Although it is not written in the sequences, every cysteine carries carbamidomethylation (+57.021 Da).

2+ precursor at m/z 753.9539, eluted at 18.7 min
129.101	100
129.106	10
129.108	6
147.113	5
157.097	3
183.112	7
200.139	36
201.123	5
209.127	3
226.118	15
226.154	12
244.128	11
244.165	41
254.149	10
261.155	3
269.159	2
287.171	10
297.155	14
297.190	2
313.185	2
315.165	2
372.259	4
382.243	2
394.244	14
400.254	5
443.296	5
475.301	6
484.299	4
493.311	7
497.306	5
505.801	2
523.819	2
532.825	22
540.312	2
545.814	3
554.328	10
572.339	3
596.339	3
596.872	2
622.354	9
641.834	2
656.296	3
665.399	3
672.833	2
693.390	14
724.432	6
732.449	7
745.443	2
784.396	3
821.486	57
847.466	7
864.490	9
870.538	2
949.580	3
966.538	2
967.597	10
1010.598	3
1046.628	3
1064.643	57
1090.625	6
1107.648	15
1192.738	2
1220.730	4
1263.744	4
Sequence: (+43.01)-LSAKPPAKVEAKPK (99%)
PTMs: carbamylation on the N-terminus; Calculated monoisotopic mass: 1505.8930 Da; Precursor error: +0.2 ppm; Share of listed intensity explained: 67%; Bonds covered: 12 of 13; Neutral mass: 1505.893 Da
Labelled peaks:
129.101	100 <a1>
129.106	10 <none>
129.108	6 <none>
147.113	5 <y1>
157.097	3 <b1>
183.112	7 <none>
200.139	36 <int. AK>
201.123	5 <none>
209.127	3 <none>
226.118	15 <b2-18>
226.154	12 <y2-18>
244.128	11 <b2>
244.165	41 <y2>
254.149	10 <none>
261.155	3 <none>
269.159	2 <none>
287.171	10 <a3>
297.155	14 <b3-18>
297.190	2 <int. AKP>
313.185	2 <none>
315.165	2 <b3>
372.259	4 <y3>
382.243	2 <none>
394.244	14 <int. AKPP>
400.254	5 <y7^2>
443.296	5 <y4>
475.301	6 <none>
484.299	4 <y9^2>
493.311	7 <int. PPAKV>
497.306	5 <none>
505.801	2 <none>
523.819	2 <y10-18^2>
532.825	22 <y10^2>
540.312	2 <b5>
545.814	3 <none>
554.328	10 <y5-18>
572.339	3 <y5>
596.339	3 <int. PAKVEA>
596.872	2 <y11^2>
622.354	9 <int. PPAKVE>
641.834	2 <none>
656.296	3 <none>
665.399	3 <none>
672.833	2 <none>
693.390	14 <none>
724.432	6 <none>
732.449	7 <none>
745.443	2 <parent-17^2>
784.396	3 <none>
821.486	57 <none>
847.466	7 <none>
864.490	9 <none>
870.538	2 <y8>
949.580	3 <y9-18>
966.538	2 <none>
967.597	10 <y9>
1010.598	3 <none>
1046.628	3 <y10-18>
1064.643	57 <y10>
1090.625	6 <none>
1107.648	15 <none>
1192.738	2 <y11>
1220.730	4 <none>
1263.744	4 <b12>

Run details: This one is from Homo sapiens. Experimental condition: clinical group: histologically normal; time: fetal; material: testis; extract: basic reversed-phase peptide fractionation; method: basic reversed-phase fractionation, LTQ Orbitrap Elite; fraction: 25. Cleaved with trypsin. The method of fragmentation was HCD.